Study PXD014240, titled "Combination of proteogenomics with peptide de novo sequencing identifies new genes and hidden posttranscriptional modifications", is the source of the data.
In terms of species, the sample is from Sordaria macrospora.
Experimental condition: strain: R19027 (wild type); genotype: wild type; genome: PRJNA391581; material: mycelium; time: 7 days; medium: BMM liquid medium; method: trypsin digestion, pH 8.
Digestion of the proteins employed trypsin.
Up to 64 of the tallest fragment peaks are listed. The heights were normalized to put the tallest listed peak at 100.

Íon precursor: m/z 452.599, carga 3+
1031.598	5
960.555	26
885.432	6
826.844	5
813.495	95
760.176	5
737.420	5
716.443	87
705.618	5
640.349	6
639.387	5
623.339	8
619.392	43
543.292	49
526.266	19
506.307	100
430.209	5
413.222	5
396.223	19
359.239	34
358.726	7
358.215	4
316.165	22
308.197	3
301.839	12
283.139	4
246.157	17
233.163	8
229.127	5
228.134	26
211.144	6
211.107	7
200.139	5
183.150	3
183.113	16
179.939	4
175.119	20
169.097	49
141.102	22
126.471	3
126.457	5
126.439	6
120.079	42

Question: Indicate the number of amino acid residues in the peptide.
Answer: The peptide is 12 residues long.

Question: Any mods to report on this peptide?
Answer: No reportable modification.

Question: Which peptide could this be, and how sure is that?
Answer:
  INPAFPPLFLAR	secure, 99%

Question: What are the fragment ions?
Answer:
120.079 → F immonium
141.102 → int PA-CO
169.097 → int PA
175.119 → y1
183.150 → int PL-CO
200.139 → a2
211.107 → b2-NH3
211.144 → int PL
228.134 → b2
229.127 → y2-NH3
246.157 → y2
283.139 → int NPA
308.197 → int PPL
316.165 → int PAF
358.726 → y6++
359.239 → y3
396.223 → b4
430.209 → int NPAF
506.307 → y4
526.266 → b5-NH3
543.292 → b5
619.392 → y5
639.387 → int PPLFLA
640.349 → b6
716.443 → y6
813.495 → y7
960.555 → y8
1031.598 → y9

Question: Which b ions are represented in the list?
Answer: b2, b4, b5 and b6.

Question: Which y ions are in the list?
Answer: y1, y2, y3, y4, y5, y6, y7, y8 and y9.

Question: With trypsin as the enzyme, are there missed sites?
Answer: No missed cleavages.

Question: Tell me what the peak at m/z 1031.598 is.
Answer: The peak at m/z 1031.598 belongs to y9, i.e. the last 9 residues (AFPPLFLAR), charge 1+.